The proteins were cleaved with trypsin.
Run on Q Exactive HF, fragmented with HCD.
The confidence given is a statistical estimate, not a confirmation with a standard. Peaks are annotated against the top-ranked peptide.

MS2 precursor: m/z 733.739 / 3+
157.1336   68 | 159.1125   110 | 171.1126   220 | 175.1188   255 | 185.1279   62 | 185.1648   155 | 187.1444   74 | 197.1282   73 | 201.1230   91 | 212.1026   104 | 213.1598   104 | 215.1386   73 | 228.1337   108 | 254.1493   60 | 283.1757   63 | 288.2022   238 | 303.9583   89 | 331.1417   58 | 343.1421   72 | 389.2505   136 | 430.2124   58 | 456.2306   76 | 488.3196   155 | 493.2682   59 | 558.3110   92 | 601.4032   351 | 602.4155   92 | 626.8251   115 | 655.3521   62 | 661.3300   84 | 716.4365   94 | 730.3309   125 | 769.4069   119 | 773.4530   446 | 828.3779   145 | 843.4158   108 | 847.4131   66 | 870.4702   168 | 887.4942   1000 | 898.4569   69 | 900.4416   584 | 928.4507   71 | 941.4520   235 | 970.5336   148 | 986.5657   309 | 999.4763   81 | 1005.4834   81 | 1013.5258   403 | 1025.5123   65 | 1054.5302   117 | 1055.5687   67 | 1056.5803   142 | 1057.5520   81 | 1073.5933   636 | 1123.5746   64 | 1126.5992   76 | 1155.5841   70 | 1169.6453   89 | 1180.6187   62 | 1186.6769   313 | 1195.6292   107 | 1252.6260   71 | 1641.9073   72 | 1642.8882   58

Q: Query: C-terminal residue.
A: Arginine, written R.

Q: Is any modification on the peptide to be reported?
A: No, there is none to report.

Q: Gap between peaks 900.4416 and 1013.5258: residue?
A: The residue mass of leucine or isoleucine (L/I) is 113.0841, which matches the gap of 113.0842.

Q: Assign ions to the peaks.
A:
y1 +R	175.12
y2 +I	288.20
y3 +T	389.25
y4 +V	488.32
y5 +L	601.40
y6 +D	716.44
y7 +G	773.45
y8 +N	887.49
y9 +V	986.57
y10 +S	1073.59
y11 +I	1186.68
y15	1641.91
b2 +VA	171.11
b3 +G	228.13
b5 +MA	430.21
b6 +K	558.31
b7 +P	655.35
b8 +N	769.41
b9 +M	900.44
b10 +I	1013.53
b11 +I	1126.60
y8-NH3	870.47
y10-NH3	1056.58
y11-NH3	1169.65
b12-H2O	1195.63
int LV-CO	185.16
int TI-CO	187.14
int TI-H2O	197.13
int IS	201.12
int PN	212.10
int LV	213.16
int TI	215.14
int AGMA	331.14
int PNM	343.14
int PNMI	456.23

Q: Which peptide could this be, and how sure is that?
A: VAGMAKPNMIISVNGDLVTIR
Posterior probability: 99%

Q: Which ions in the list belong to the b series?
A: b2, b3, b5, b6, b7, b8, b9, b10 and b11.

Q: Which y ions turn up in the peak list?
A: y1, y2, y3, y4, y5, y6, y7, y8, y9, y10, y11 and y15.